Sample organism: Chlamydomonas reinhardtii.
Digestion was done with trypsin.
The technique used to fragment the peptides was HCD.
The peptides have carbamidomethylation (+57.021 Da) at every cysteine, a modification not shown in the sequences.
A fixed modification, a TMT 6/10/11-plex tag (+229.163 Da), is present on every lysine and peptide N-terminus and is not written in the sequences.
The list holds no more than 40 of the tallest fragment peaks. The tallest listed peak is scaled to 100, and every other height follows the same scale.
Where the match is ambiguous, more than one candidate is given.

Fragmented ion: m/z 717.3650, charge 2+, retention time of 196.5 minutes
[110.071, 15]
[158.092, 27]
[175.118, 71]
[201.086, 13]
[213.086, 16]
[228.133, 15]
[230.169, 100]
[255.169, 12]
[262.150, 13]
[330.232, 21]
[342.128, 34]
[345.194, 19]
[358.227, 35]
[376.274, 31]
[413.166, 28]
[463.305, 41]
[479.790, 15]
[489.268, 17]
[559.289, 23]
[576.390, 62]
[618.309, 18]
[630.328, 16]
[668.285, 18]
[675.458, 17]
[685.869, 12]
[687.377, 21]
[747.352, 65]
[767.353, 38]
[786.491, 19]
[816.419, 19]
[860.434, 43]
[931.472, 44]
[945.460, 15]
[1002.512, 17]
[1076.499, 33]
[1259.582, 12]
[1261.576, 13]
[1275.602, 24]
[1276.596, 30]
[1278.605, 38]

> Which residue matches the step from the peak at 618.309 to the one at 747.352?
The spacing comes out at 129.043. That corresponds to glutamate (E), residue mass 129.043.

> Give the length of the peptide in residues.
10 residues.

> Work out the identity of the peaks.
175.118 y1, 687.377 y6, 816.419 y7, 945.460 y8, 1076.499 y9, 358.227 b1, 489.268 b2, 618.309 b3, 747.352 b4, 860.434 b5, 931.472 b6, 1002.512 b7, 158.092 y1-NH3, 330.232 a1, 230.169 whole tag

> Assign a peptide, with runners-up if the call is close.
QMEELAAQER
Match confidence: confident

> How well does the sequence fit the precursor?
Theoretical m/z = 717.3664, thus error = -2.0 ppm.

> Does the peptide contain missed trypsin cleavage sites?
The peptide contains none.

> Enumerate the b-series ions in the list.
b1, b2, b3, b4, b5, b6 and b7.